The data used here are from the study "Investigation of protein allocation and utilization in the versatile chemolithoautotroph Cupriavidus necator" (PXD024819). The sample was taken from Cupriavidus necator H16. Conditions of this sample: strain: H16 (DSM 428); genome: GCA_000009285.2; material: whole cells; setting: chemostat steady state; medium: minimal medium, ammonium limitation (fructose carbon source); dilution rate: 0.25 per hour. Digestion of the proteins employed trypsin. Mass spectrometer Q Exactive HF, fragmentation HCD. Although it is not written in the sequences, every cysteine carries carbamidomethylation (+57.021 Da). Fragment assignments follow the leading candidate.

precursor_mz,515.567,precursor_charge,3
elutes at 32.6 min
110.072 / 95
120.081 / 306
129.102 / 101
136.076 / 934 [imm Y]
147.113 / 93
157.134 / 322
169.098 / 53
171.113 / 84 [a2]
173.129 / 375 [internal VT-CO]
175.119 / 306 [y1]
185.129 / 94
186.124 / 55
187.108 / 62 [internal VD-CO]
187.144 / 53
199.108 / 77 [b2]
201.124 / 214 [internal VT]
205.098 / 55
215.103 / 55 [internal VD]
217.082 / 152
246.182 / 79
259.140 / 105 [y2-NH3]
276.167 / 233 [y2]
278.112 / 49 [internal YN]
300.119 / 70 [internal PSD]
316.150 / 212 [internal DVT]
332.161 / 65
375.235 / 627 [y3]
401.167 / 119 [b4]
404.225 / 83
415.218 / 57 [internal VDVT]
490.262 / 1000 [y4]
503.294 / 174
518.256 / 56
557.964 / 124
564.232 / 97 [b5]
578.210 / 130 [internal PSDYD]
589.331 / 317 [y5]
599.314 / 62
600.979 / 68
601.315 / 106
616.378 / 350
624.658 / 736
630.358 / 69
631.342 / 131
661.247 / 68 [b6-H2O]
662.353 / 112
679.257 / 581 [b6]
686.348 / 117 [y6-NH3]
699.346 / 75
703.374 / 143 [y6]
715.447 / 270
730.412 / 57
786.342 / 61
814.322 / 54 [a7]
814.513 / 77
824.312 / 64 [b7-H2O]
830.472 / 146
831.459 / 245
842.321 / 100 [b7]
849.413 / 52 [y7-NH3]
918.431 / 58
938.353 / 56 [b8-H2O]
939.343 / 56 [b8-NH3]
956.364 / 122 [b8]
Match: TPSDYDYNVDVTR - 0.98
PTMs: none
Calculated monoisotopic mass: 1543.6791 Da
Explained intensity: 59%
Bonds covered: 10 of 12
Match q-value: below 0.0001
Organism: Cupriavidus necator